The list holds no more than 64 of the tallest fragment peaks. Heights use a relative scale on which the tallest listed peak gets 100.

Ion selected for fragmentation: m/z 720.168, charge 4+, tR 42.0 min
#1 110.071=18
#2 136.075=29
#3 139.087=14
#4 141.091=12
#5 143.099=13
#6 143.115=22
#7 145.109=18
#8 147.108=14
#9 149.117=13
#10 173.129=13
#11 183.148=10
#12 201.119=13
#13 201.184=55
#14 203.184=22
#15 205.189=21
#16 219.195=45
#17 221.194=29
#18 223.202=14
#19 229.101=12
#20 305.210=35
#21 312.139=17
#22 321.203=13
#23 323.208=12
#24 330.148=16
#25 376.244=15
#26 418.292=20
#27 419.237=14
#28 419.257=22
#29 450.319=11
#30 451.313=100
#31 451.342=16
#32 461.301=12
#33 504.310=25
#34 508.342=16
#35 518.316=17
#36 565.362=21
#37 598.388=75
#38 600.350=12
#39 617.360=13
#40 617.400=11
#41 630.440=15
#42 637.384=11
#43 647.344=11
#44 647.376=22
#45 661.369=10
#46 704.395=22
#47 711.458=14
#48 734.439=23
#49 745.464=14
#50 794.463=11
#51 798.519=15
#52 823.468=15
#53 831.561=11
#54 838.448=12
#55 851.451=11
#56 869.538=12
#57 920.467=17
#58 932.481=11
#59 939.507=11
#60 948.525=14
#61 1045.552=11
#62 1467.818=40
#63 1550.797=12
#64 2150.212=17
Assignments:
mz,ion
451.313,y(1) +K(itraq8)
598.388,y(2) +F
711.458,y(3) +L
869.538,y(5) +AS
419.257,b(1) +(itraq8)-N
518.316,b(2) +V
647.376,b(3) +E
704.395,b(4) +G
851.451,b(5) +F
1467.818,b(8) +SPK(itraq8)
734.439,b(8)++
948.525,b(12)++
920.467,b(6)-H2O
939.507,b(12)-H2O++
2150.212,b(15)-NH3
312.139,int. PMT-H2O
330.148,int. PMT
305.210,cleaved tag
Candidate sequences:
1. (itraq8)-NVEGFSPK(itraq8)PMTVLASLFK(itraq8) (99%)
Chemical formula: C112[13C]21H217N30[15N]3O34S | Monoisotopic mass: 2876.6602 Da | Share of listed intensity explained: 39% | Bond coverage: 11 of 17 | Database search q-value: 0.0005 | Protein match: tRNA nucleotidyl transferase 1 (TRNT1, A0ABI7W1L8) | Location: 284-301 | Taxon: Felis catus | Observed mass: 2876.643 Da

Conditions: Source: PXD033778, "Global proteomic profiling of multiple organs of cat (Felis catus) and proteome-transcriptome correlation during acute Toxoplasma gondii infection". Sample organism: Felis catus. Experimental condition: time: 7 days post-infection. Protein digestion was performed with trypsin. The data come from TripleTOF 5600.